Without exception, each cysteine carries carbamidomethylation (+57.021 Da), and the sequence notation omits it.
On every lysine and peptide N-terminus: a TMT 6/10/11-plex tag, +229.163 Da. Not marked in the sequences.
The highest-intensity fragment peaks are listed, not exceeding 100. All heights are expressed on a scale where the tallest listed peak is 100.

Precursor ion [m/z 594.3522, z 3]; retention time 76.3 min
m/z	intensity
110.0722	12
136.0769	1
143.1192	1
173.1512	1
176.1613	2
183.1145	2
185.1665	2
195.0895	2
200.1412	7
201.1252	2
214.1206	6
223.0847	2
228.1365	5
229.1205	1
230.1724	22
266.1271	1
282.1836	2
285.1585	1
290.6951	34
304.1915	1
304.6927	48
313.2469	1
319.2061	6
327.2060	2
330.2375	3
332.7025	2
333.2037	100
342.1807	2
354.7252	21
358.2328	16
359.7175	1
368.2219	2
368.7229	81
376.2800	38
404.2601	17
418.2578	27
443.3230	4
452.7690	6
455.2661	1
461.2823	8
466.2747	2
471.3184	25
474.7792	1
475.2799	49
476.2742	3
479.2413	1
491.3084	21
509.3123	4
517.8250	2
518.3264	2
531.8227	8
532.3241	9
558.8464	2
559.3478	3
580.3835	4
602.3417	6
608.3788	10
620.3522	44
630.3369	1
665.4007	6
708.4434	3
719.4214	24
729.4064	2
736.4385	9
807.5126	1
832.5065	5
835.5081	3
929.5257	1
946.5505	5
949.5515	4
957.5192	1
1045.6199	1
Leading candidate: QLHGAVNLVEDK - firm
Mods: only the fixed ones
Monoisotopic mass: 1780.0249 Da
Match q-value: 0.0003
Observed mass: 1780.035 Da
Annotated peaks:
ion	m/z
b4^2	333.2037
b5^2	368.7229
b7^2	475.2799
b3^2	304.6927
y3	620.3522
y1	376.2800
b6^2	418.2578
b2	471.3184
y4	719.4214
intact tag	230.1724
y2	491.3084
b1	358.2328
imm H	110.0722
b3	608.3788
b5	736.4385
b8^2 M+1	532.3241
b8^2	531.8227
NL-CO internal	200.1412
b4	665.4007
y3-H2O	602.3417
VN internal	214.1206
y5	832.5065
y6	946.5505
NL internal	228.1365
a2	443.3230
b7	949.5515
a3	580.3835
a1	330.2375
b6	835.5081
a5	708.4434
VNL internal	327.2060
HG internal	195.0895
VE-CO internal	201.1252
b7-H2O^2	466.2747
GAVN internal	342.1807
y6-NH3	929.5257
y7	1045.6199
AVN internal	285.1585
b5-H2O^2	359.7175
a6	807.5126
VE internal	229.1205
HGA internal	266.1271

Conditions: organism=Desulfitobacterium hafniense DCB-2. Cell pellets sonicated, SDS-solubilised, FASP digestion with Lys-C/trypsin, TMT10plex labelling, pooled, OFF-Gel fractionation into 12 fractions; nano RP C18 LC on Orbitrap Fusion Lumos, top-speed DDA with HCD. The sample: strain: DCB-2; material: cells; extract: OFF-Gel peptide fraction; fraction: 05. The enzyme used for digestion was trypsin. For these measurements the instrument was Orbitrap Fusion Lumos and fragmentation was done by HCD.